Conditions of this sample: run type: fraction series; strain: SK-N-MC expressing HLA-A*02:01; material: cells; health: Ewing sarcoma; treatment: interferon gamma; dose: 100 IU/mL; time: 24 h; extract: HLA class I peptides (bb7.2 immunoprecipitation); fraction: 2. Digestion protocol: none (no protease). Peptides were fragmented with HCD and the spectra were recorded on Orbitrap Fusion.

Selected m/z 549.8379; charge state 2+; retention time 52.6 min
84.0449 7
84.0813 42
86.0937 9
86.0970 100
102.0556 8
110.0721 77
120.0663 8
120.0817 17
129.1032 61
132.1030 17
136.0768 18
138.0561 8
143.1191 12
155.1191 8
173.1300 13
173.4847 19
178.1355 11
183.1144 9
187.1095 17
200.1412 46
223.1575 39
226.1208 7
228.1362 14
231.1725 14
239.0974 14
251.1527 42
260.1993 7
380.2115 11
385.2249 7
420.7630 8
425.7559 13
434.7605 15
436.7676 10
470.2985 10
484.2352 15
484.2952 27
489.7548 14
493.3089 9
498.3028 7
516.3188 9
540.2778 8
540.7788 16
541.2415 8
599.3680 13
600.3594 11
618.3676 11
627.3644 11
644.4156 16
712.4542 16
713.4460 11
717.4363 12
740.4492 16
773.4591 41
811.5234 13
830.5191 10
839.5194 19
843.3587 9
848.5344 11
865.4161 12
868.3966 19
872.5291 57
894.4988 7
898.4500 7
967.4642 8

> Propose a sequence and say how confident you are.
HLFKDKVVL - 0.85; or HIFKDKVVL - 0.10
I/L variants: identical fragment masses.

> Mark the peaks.
132.1030 [y1] | 231.1725 [y2] | 848.5344 [y7] | 251.1527 [b2] | 385.2249 [b6++] | 434.7605 [b7++] | 484.2952 [b8++] | 830.5191 [y7-H2O] | 380.2115 [b3-H2O] | 425.7559 [b7-H2O++] | 223.1575 [a2] | 84.0813 [imm. K-NH3] | 86.0970 [imm. L/I] | 110.0721 [imm. H] | 120.0817 [imm. F]

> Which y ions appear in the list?
y1, y2 and y7.

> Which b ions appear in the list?
b2, b6, b7 and b8.